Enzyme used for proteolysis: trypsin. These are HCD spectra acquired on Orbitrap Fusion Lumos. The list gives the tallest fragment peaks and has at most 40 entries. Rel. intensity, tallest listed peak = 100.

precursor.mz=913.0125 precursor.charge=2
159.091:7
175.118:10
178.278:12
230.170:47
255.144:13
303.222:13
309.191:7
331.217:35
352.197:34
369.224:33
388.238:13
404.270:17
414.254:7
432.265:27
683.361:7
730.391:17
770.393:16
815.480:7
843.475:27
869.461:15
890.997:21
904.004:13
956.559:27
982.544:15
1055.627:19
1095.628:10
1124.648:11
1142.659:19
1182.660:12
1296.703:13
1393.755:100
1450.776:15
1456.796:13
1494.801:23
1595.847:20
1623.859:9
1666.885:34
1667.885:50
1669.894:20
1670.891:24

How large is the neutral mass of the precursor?
It is 1824.010 Da, since (m/z − 1.00728) × 2 gives that value.

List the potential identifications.
[TMT6plex]-TTPNSLLVSWQPPR (99%)

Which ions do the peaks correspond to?
175.118 [y1], 369.224 [y3], 683.361 [y5], 770.393 [y6], 869.461 [y7], 982.544 [y8], 1095.628 [y9], 1182.660 [y10], 1296.703 [y11], 1393.755 [y12], 1494.801 [y13], 331.217 [b1], 432.265 [b2], 730.391 [b5], 843.475 [b6], 956.559 [b7], 1055.627 [b8], 1142.659 [b9], 1456.796 [b11], 255.144 [y2-NH3], 352.197 [y3-NH3], 414.254 [b2-H2O], 1124.648 [b9-H2O], 303.222 [a1], 404.270 [a2], 815.480 [a6], 904.004 [prec-H2O^2], 159.091 [Imm-W], 230.170 [cleaved tag]

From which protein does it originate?
Fibronectin (FN1, Q28275, Canis lupus), residues 1868 to 1881 (not unique: other genes encoding it, 2).

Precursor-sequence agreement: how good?
From the calculated m/z, 913.0121, an error of +0.4 ppm follows.

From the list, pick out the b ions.
b1, b2, b5, b6, b7, b8, b9 and b11.

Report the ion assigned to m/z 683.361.
m/z 683.361, ion y5, the last 5 residues (WQPPR), charge 1+.